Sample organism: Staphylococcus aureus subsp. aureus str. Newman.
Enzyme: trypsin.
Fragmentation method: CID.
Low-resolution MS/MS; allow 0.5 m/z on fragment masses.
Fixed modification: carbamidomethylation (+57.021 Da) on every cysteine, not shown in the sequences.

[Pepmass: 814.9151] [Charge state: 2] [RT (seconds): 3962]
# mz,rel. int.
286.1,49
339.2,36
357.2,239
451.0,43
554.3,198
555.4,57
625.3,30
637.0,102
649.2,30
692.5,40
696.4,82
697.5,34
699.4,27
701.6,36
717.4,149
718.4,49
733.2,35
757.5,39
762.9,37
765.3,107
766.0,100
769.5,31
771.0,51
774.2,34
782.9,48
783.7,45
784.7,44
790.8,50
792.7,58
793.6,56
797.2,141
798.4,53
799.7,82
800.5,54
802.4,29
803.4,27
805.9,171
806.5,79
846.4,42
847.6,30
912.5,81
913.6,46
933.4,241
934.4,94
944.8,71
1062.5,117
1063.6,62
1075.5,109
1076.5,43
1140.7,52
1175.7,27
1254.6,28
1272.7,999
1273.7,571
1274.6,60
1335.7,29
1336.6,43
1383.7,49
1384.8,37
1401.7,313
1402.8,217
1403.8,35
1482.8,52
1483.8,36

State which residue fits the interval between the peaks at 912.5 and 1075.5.
That is a gap of 163.0, so it matches tyrosine (Y) (residue mass 163.1).

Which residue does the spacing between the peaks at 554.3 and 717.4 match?
The gap equals 163.1 and corresponds to tyrosine (Y), which has a residue mass of 163.1.

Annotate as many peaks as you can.
b3-H2O (339.2); b3 (357.2); y4 (554.3); y4 13C (555.4); y10(2+) (637.0); b6 (696.4); b6 13C (697.5); y5-H2O (699.4); y5 (717.4); y5 13C (718.4); y12(2+) or b7-H2O (765.3); prec-H2O(2+) (805.9); y6 (846.4); b8 (912.5); b8 13C (913.6); y7 (933.4); y7 13C (934.4); y8 (1062.5); y8 13C (1063.6); b9 (1075.5); b9 13C (1076.5); y10-H2O (1254.6); y10 (1272.7); y10 13C (1273.7); b11 (1335.7); y11-H2O (1383.7); y11-H2O 13C (1384.8); y11 (1401.7); y11 13C (1402.8); b12 (1482.8); b12 13C (1483.8)

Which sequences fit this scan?
- VKEPLESEYPYFK (prob. 99%)

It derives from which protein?
Alanine dehydrogenase 2 (ald2, Q99TF4), residues 73 to 85.